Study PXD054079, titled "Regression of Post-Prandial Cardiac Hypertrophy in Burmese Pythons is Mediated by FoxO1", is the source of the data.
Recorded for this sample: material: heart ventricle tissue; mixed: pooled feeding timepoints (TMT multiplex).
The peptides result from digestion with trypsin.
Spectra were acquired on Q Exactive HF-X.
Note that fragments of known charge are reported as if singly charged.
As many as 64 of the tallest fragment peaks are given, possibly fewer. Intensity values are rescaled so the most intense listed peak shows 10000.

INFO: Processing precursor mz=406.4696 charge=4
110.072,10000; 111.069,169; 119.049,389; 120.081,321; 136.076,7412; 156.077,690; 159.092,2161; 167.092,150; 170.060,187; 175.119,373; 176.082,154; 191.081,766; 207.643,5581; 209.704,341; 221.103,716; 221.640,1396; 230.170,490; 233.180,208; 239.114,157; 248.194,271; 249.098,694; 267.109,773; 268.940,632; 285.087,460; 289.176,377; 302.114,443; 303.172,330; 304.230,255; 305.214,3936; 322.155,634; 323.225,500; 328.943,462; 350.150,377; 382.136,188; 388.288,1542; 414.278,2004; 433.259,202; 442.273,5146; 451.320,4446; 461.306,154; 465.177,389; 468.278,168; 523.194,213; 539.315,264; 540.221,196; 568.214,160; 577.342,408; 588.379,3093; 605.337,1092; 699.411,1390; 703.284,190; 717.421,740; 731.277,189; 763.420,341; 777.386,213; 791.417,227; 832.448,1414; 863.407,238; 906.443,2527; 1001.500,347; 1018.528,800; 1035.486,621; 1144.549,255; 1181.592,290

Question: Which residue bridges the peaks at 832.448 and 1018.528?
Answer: A gap of 186.080 fits tryptophan (W), residue mass 186.079.

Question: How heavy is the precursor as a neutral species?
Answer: Taking the proton mass 1.00728 off the m/z and then multiplying by 4 gives 1621.849 Da.

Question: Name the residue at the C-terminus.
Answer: Lysine, symbol K.

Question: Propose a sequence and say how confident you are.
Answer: (+304.21)-HYWDEHK(+304.21) - 0.99

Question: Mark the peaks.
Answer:
110.072 immonium H
136.076 immonium Y
442.273 b1
451.320 y1
305.214 tag ion
588.379 y2
906.443 b4
159.092 immonium W
414.278 a1
832.448 y4
221.640 b1^2
699.411 y3-H2O
605.337 b2
1018.528 y5
267.109 internal EH
717.421 y3
249.098 internal EH-H2O
322.155 internal YW-CO
1035.486 b5
302.114 internal WD
577.342 a2
465.177 internal YWD
350.150 internal YW
1001.500 y5-NH3
763.420 a3
303.172 b2^2
1181.592 y6
791.417 b3
382.136 internal DEH
568.214 internal WDEH
239.114 internal EH-CO

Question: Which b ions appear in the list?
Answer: b1, b2, b3, b4 and b5.

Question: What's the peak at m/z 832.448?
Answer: What appears at m/z 832.448 is y4, namely the last 4 residues (DEHK), charge 1+.